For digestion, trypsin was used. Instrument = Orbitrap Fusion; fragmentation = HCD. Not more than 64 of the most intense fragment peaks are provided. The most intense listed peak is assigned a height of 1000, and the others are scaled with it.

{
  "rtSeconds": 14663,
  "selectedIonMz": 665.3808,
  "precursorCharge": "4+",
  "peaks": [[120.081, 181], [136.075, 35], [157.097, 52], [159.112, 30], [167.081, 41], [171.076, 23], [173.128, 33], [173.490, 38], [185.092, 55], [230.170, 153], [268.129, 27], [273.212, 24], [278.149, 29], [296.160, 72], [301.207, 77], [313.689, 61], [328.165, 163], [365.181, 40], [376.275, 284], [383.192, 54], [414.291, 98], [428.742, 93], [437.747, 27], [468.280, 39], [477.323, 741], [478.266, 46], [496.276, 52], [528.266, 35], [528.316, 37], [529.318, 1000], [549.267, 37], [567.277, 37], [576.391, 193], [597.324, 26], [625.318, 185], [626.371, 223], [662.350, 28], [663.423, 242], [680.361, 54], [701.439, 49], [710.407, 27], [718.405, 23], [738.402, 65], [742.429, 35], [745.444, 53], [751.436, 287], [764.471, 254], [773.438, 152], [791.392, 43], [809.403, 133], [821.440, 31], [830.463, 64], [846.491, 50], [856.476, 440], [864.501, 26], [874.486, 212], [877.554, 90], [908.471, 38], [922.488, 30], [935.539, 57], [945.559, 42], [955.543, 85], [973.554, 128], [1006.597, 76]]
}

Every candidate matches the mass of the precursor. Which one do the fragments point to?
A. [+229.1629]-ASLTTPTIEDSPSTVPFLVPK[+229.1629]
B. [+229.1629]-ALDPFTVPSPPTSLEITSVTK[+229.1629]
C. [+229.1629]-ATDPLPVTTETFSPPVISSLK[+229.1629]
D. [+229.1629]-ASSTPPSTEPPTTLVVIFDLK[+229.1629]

Candidate B. b and y ions matched: 2 for A, 15 for B, 4 for C and 2 for D.

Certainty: 99%
Fragment annotation: imm F = 120.081; int PS-CO = 157.097; int PS-H2O = 167.081; int PS = 185.092; cleaved tag = 230.170; a1 = 273.212; int PPT-H2O = 278.149; int PPT = 296.160; b1 = 301.207; y1 = 376.275; int SPPT = 383.192; b2 = 414.291; y2 = 477.323; int PPTSL = 496.276; int PTSLE = 528.266; b3 = 529.318; int PSPPTS = 567.277; y3 = 576.391; int PPTSLE = 625.318; b4 = 626.371; y4 = 663.423; y12-H2O 2+ = 742.429; a5 = 745.444; y12 2+ = 751.436; y5 = 764.471; b5 = 773.438; a6 = 846.491; b6-H2O = 856.476; b6 = 874.486; y6 = 877.554; a7 = 945.559; b7-H2O = 955.543; b7 = 973.554; y7 = 1006.597
Probable second peptide in the scan: [+229.1629]-GLTSLYALILNNNK[+229.1629] [z=3] - b5 = 701.439; y4 = 718.405; b6 = 864.501; b7 = 935.539